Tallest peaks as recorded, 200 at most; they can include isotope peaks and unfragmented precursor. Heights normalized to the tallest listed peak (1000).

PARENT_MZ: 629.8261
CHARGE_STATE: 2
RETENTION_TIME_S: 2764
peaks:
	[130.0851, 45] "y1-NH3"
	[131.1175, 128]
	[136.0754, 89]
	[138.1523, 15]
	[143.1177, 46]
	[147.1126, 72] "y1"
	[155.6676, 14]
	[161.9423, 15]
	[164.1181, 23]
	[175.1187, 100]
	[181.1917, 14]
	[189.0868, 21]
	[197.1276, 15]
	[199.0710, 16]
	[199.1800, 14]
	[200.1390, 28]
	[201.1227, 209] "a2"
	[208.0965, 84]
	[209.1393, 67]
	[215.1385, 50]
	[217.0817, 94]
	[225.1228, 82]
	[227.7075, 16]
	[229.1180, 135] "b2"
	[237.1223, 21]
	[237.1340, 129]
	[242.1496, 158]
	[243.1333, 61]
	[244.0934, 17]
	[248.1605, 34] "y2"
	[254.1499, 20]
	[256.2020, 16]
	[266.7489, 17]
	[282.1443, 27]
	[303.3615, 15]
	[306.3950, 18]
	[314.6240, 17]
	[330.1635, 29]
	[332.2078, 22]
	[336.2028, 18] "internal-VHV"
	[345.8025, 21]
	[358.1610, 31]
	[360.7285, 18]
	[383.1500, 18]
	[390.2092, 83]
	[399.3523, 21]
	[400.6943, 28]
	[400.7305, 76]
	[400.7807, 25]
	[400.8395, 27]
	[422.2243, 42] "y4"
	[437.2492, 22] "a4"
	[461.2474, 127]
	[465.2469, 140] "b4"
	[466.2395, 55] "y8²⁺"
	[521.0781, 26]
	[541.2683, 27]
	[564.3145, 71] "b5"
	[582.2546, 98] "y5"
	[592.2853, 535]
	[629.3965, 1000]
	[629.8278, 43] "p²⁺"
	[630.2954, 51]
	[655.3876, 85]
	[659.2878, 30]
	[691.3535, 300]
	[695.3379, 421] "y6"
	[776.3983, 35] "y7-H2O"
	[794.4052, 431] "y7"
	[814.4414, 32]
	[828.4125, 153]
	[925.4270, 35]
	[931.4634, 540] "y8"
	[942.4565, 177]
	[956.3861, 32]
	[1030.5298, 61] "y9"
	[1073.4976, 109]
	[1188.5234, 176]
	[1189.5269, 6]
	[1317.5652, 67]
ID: DLVHVLC[Carbamidomethyl]SSTK
P(correct): 99%
Lower-ranked matches: none in contention
Theoretical neutral mass: 1257.6387 Da; Matched intensity: 34%; Backbone bonds with an ion: 8 of 10; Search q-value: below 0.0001; Precursor neutral mass: 1257.638 Da
Probably co-isolated: LQSELEDMNHVMASQR/3 at m/z 629.96, with y1 175.1187, b2 242.1496, y3 390.2092, y4 461.2474, y5 592.2853, y6 691.3535, y7 828.4125, y8 942.4565, y9 1073.4976, y10 1188.5234, y11 1317.5652

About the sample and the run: The material is from Schistosoma mansoni. Reanalysis of shotgun proteomics data from dissected esophageal fragments of adult Schistosoma mansoni worms, aimed at characterising esophageal gland proteins (such as MEG proteins) as potential vaccine antigens. The original design compared esophageal fragments with the posterior male body as a reference proteome. Sample conditions: material: esophageal fragment of adult worm; time: adult, 45 days after mouse infection. Digestion was done with trypsin. Instrument | Q Exactive HF.